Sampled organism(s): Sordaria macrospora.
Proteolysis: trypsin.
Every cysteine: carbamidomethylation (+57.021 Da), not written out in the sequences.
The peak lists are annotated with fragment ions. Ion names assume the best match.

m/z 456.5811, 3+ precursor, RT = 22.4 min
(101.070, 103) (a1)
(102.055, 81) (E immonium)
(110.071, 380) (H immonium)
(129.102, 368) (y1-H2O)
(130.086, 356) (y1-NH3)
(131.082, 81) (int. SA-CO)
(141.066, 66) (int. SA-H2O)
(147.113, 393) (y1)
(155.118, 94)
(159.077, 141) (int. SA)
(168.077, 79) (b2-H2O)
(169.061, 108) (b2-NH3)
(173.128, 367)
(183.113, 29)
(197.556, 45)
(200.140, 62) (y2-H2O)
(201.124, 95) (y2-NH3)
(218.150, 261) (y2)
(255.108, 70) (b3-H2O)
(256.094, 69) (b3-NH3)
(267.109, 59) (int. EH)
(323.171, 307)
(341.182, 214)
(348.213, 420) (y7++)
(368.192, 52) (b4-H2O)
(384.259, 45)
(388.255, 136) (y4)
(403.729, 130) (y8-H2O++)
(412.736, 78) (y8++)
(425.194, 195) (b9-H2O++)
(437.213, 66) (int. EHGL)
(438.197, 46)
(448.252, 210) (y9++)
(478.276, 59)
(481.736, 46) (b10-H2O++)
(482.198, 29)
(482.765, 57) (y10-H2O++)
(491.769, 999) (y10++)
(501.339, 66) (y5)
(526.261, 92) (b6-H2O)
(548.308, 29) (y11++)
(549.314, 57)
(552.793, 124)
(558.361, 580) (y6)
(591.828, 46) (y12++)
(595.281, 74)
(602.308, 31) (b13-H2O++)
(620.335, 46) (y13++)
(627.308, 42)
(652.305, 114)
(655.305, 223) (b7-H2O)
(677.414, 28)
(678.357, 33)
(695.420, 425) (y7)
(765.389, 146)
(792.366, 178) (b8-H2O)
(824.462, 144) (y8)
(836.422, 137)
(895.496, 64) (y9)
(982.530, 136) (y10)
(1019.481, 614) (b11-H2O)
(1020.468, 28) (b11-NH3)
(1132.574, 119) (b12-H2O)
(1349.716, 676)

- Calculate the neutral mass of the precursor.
  Neutral mass = 3 × (m/z − 1.00728) = 1366.721 Da.

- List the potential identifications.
  QGSISAEHGLGLAK
Conf.: secure

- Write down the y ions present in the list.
  y1, y2, y4, y5, y6, y7, y8, y9, y10, y11, y12 and y13.

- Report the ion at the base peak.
  m/z 491.769, ion y10++, the last 10 residues (SAEHGLGLAK), charge 2+.